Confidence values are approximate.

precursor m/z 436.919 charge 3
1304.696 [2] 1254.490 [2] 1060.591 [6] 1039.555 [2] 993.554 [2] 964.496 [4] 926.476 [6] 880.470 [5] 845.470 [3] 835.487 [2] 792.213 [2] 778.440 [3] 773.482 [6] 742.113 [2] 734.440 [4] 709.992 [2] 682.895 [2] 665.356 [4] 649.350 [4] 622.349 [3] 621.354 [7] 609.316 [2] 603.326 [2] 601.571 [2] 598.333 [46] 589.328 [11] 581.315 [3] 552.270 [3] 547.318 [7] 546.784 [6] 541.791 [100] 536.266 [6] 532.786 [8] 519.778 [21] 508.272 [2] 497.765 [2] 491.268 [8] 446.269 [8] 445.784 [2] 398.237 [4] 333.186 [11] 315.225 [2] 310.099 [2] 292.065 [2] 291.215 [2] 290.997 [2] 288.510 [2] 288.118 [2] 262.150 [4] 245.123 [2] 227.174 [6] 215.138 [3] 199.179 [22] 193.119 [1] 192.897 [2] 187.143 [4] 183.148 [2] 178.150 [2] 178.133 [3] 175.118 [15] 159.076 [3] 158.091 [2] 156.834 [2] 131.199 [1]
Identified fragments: 175.118 y1 +R, 262.150 y2 +S, 333.186 y3 +A, 446.269 y4 +L, 547.318 y5 +T, 773.482 y7 +LL, 491.268 y9^2 +GE(+21.98), 541.791 y10^2 +T, 598.333 y11^2 +L, 227.174 b2 +LL, 536.266 b5 +TGE(+21.98), 649.350 b6 +L, 158.091 y1-17, 245.123 y2-17, 964.496 y9-17, 532.786 y10-18^2, 589.328 y11-18^2, 845.470 b8-18, 199.179 a2, 508.272 a5, 621.354 a6, 159.076 int(TG), 187.143 int(LT-28), 215.138 int(LT), 310.099 int(TGE(+21.98))
Proposed peptide: LLTGELLTLASR, carrying a sodium ion in place of a proton (+21.982 Da) at an undetermined site
Estimated probability: 90%
Observed mass: 1307.735 Da

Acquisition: Digestion of the proteins employed trypsin. Tandem mass spectra were obtained on Orbitrap Fusion Lumos by means of HCD fragmentation.